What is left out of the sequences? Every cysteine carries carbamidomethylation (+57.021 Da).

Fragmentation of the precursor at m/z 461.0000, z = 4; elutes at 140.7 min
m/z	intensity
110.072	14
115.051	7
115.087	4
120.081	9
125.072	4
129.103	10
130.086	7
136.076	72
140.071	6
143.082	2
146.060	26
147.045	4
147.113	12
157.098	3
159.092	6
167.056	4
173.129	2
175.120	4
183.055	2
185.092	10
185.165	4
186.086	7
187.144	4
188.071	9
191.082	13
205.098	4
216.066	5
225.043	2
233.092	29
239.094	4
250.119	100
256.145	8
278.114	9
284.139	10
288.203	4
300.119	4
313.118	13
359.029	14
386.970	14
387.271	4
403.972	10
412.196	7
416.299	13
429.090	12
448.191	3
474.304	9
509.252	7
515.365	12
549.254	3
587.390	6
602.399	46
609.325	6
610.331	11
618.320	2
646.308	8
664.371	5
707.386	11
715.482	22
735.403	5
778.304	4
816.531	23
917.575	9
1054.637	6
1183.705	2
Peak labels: 147.113 = y1 +K | 416.299 = y3 +LR | 515.365 = y4 +V | 602.399 = y5 +S | 715.482 = y6 +L | 816.531 = y7 +T | 917.575 = y8 +T | 1054.637 = y9 +H | 278.114 = b2 +NY | 129.103 = y1-H2O | 130.086 = y1-NH3 | 250.119 = a2 | 256.145 = int(PW-CO) | 284.139 = int(PW) | 110.072 = imm H | 136.076 = imm Y | 159.092 = imm W
Peptide candidates:
  NYPPWQ(+0.98)HTTLSVLRK, probability 75%
  NYPPWQHTTLSVLRK as its M+1 isotope, probability 15%
  N(+0.98)YPPWQHTTLSVLRK, probability 5%
Source protein: Leucine--tRNA ligase, cytoplasmic (LARS1, Q9P2J5) | Residues: 943-957 | Species: Homo sapiens | Precursor neutral mass: 1839.971 Da

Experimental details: The specimen is from Homo sapiens. The sample: strain: HEK293T; material: cells; method: Q Exactive, data-dependent MS/MS. Peptides were produced with trypsin as the protease. Fragmented using HCD.